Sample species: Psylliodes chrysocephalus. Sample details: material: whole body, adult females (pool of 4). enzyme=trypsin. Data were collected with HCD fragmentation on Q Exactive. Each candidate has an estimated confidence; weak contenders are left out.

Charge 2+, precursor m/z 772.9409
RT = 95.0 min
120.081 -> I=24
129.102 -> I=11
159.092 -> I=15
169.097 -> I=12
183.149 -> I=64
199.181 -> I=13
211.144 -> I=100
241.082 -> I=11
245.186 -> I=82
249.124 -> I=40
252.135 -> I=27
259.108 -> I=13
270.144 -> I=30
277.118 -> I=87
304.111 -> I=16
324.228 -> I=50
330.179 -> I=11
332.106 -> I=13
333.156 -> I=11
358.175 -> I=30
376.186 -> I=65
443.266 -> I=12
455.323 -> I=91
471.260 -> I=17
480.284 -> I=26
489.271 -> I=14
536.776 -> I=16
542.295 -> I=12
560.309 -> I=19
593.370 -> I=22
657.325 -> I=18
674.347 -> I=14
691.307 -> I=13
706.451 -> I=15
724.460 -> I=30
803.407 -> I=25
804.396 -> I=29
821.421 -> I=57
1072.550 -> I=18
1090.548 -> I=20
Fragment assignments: F immonium at 120.08; int. PA at 169.10; int. PL-CO at 183.15; int. PL at 211.14; y2 at 245.19; a2 at 249.12; int. PAT-H2O at 252.14; b2-H2O at 259.11; int. PAT at 270.14; b2 at 277.12; int. PLL at 324.23; int. ANF at 333.16; b3-H2O at 358.18; b3 at 376.19; y4 at 455.32; b4-H2O at 471.26; int. PATPL at 480.28; b4 at 489.27; b5-H2O at 542.30; b5 at 560.31; b6-NH3 at 657.33; b6 at 674.35; y7-H2O at 706.45; y7 at 724.46; b7-H2O at 803.41; b7-NH3 at 804.40; b7 at 821.42; b10-H2O at 1072.55; b10 at 1090.55
Proposed peptide: EFVIANFPATPLLL
Certainty: very high, 99%
Next best: nothing close
Calculated mass: 1543.8650 Da | Share of listed intensity explained: 87% | From protein: ATP-citrate synthase (PSYICH_LOCUS3022, A0A9P0CK62) | Neutral mass: 1543.867 Da | Termini: one end was not made by the enzyme | Residues whose order the peaks leave open: E1-F2, P8-T10, P11-L12